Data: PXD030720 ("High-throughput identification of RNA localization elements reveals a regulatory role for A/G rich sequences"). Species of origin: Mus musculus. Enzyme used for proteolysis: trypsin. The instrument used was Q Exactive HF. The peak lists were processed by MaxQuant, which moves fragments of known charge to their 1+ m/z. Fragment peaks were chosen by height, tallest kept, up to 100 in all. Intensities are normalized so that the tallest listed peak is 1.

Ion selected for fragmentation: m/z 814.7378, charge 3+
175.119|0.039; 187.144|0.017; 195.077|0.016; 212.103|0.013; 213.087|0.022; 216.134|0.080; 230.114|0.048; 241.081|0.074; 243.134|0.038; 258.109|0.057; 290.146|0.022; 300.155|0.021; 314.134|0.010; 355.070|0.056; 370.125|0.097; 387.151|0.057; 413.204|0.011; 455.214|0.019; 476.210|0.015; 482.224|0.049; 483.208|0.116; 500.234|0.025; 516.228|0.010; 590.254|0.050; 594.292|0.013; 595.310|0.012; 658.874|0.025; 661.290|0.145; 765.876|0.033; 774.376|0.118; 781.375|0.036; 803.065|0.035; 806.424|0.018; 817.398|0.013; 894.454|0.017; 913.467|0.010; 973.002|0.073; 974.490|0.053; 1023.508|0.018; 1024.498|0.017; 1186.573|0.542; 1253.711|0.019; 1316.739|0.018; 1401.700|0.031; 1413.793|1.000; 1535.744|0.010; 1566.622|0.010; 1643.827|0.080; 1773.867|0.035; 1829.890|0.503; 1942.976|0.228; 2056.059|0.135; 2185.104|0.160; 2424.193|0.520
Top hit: QEELLGELESKPDTVIANGEDR
Match probability: 99%
Elemental formula: C102H168N28O41
Calculated mass: 2441.1922 Da
Observed mass: 2441.192 Da
Stretches of unproven order: Q1-E2, G6-E7, S10-K11, P12-D13, T14-V15, G19-E20
Peak assignments: 175.119 [y1] | 213.087 [int(PD)] | 216.134 [int(SK)] | 230.114 [a2] | 241.081 [b2-NH3] | 243.134 [int(EL)] | 258.109 [b2] | 290.146 [y2] | 300.155 [int(LGE)] | 314.134 [int(PDT)] | 370.125 [b3-NH3] | 387.151 [b3] | 413.204 [int(PDTV)] | 476.210 [y4] | 482.224 [b4-H2O] | 483.208 [b4-NH3] | 500.234 [b4] | 590.254 [y5] | 595.310 [b5-H2O] | 661.290 [y6] | 765.876 [y14++] | 774.376 [y7] | 781.375 [b7-H2O] | 894.454 [b8-H2O] | 974.490 [y9] | 1023.508 [b9-H2O] | 1186.573 [y11] | 1401.700 [y13] | 1643.827 [y15] | 1829.890 [y17] | 1942.976 [y18] | 2056.059 [y19] | 2185.104 [y20]